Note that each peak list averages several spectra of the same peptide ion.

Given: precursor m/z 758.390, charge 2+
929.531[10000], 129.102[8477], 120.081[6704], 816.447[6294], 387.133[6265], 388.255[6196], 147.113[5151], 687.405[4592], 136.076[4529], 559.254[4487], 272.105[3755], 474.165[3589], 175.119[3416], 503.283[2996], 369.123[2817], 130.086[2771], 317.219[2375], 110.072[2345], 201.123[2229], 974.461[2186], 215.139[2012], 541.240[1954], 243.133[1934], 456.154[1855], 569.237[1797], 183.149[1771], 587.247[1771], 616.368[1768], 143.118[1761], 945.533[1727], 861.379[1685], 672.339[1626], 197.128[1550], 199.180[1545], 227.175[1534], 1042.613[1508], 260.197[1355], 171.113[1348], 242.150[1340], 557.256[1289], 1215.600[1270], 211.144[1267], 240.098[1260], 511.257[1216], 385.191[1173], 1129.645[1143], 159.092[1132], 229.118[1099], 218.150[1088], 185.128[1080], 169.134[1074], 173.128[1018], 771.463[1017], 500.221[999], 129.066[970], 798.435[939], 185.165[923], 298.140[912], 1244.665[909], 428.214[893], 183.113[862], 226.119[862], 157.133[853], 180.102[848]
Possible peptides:
1. C[Pyro-carbamidomethyl]KDSILEAIDAGIK: almost certain, 99%
Theoretical neutral mass: 1514.7650 Da | Matched intensity: 69% | Organism: Escherichia coli | Order not shown by the fragments: C1-K2
Ions assigned: 129.07 -> internal-AG; 129.10 -> y1-H2O; 130.09 -> y1-NH3; 143.12 -> internal-GI-CO; 147.11 -> y1; 157.13 -> internal-AI-CO; 171.11 -> internal-GI; 173.13 -> internal-SI-CO; 183.11 -> internal-SI-H2O; 185.13 -> internal-AI; 199.18 -> internal-IL-CO; 201.12 -> internal-SI; 215.14 -> internal-LE-CO; 227.18 -> internal-IL; 229.12 -> internal-ID; 242.15 -> internal-AGI; 243.13 -> internal-LE; 260.20 -> y2; 272.11 -> b2; 317.22 -> y3; 369.12 -> b3-H2O; 387.13 -> b3; 388.26 -> y4; 456.15 -> b4-H2O; 474.17 -> b4; 503.28 -> y5; 559.25 -> a5; 569.24 -> b5-H2O; 587.25 -> b5; 616.37 -> y6; 687.41 -> y7; 798.44 -> y8-H2O; 816.45 -> y8; 929.53 -> y9; 1042.61 -> y10; 1129.65 -> y11; 1244.67 -> y12

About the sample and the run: Organism(s): Escherichia coli. For these spectra the fragmentation method was HCD.